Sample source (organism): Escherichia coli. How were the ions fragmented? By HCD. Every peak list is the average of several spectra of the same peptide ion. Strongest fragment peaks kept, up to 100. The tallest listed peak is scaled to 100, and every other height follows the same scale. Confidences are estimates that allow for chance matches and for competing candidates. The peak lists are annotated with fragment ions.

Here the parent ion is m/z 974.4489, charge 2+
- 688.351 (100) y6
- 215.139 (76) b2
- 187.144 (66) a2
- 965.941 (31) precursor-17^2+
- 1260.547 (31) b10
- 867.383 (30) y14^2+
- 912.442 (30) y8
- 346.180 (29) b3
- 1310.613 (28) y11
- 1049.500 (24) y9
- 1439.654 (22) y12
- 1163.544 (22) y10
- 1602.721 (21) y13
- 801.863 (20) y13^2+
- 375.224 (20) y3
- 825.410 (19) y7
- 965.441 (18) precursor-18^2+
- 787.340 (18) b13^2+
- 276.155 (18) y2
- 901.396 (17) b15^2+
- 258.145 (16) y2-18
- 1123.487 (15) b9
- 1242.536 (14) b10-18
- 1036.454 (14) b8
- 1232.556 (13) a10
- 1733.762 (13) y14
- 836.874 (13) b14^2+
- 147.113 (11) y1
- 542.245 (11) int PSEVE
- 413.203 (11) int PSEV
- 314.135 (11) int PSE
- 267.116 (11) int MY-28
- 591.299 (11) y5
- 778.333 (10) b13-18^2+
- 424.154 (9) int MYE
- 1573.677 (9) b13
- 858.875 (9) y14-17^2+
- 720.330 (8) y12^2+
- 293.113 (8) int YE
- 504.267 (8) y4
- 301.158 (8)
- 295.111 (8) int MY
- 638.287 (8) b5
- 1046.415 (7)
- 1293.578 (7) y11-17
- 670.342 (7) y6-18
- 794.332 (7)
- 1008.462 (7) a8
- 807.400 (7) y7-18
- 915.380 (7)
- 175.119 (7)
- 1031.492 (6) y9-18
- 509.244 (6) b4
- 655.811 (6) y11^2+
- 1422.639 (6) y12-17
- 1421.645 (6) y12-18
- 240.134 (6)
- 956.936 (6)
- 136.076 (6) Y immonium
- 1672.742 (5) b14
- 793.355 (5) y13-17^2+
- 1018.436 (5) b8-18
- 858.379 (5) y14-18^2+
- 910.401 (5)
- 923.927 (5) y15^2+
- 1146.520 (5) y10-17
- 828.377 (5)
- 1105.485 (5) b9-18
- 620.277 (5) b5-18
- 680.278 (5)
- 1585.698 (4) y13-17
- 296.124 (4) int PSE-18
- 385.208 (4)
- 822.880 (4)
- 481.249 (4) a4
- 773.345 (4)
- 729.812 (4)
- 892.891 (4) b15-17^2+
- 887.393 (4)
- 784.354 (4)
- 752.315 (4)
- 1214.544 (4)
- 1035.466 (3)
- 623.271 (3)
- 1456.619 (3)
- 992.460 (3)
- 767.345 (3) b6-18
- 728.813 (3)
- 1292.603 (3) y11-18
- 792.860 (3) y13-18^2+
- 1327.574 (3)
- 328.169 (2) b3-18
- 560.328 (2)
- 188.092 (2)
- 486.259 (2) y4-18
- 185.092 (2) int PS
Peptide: TLMYEFNHSHPSEVEK (99%)
Modified residues: none
Chemical formula: C86H126N22O28S
Protein match: Galactoside O-acetyltransferase (lacA, P07464)
Species: Escherichia coli
Order not shown by the fragments: none